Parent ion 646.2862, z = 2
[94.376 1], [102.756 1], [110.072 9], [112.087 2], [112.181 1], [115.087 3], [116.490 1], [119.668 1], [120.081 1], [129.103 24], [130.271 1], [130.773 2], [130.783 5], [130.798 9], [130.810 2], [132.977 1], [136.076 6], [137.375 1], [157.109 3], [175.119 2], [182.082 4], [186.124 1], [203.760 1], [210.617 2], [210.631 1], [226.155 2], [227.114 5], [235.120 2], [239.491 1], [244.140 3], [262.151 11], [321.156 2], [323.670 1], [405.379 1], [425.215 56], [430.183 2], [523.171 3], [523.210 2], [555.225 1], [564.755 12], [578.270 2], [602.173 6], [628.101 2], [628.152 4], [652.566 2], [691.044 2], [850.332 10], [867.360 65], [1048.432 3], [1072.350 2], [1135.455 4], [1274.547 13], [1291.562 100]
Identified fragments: 112.09 = imm(R-NH3), 136.08 = imm(Y), 182.08 = y1, 227.11 = b2-NH3, 244.14 = b2, 321.16 = y2-NH3, 425.22 = y3, 523.21 = y4-NH3, 578.27 = b5, 850.33 = b8-NH3, 867.36 = b8, 1048.43 = y9, 1135.46 = y10, 1291.56 = prec
Candidates, best first:
* RSYGNSSDSRY - confident, 99%
Calculated monoisotopic mass: 1290.5589 Da; Error: -0.8 ppm; Bond coverage: 5 of 10; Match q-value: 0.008; Protein's organism: Homo sapiens; Neutral mass: 1290.558 Da; Order not shown by the fragments: Y3-N5, S6-D8, S9-R10

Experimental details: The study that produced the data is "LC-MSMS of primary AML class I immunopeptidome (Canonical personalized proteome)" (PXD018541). The sample derives from Homo sapiens. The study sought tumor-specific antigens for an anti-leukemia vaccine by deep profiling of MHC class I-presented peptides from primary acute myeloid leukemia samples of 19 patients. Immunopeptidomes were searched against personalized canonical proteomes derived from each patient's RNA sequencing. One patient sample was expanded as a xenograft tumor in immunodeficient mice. The sample: material: leukemic blasts; clinical group: acute myeloid leukemia; extract: MHC class I peptides. Was there a digestion step? No, the peptides were measured without protease treatment. Instrument = Q Exactive HF.